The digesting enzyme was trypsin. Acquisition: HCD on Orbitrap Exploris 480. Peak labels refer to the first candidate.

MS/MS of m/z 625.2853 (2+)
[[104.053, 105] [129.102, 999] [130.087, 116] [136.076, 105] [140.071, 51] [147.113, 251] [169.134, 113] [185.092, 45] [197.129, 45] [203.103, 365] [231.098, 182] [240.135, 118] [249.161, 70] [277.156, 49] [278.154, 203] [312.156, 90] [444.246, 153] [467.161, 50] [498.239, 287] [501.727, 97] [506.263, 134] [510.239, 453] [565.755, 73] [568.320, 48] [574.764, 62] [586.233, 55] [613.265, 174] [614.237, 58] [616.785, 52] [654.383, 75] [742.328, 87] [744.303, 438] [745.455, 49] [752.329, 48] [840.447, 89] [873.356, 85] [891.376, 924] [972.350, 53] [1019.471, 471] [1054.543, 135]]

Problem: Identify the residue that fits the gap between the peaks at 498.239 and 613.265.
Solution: Gap 115.026: aspartate (D), residue mass 115.027.

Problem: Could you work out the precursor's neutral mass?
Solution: 1248.556 Da, from (m/z − 1.00728) × 2.

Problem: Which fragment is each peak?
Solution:
- M immonium, 104.053
- y1-H2O, 129.102
- y1-NH3, 130.087
- Y immonium, 136.076
- y1, 147.113
- a2, 203.103
- b2, 231.098
- y2, 278.154
- internal MDGY, 467.161
- y4, 498.239
- y8-NH3^2+, 501.727
- b4, 506.263
- y8^2+, 510.239
- y9-H2O^2+, 565.755
- y9^2+, 574.764
- y5, 613.265
- y6, 744.303
- b6, 752.329
- y7, 891.376
- y8, 1019.471

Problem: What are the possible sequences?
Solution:
#1 TEKFMDGYMK, 0.99

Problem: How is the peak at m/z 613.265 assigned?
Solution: The peak at m/z 613.265 is the ion y5, which here means the last 5 residues (DGYMK), charge 1+.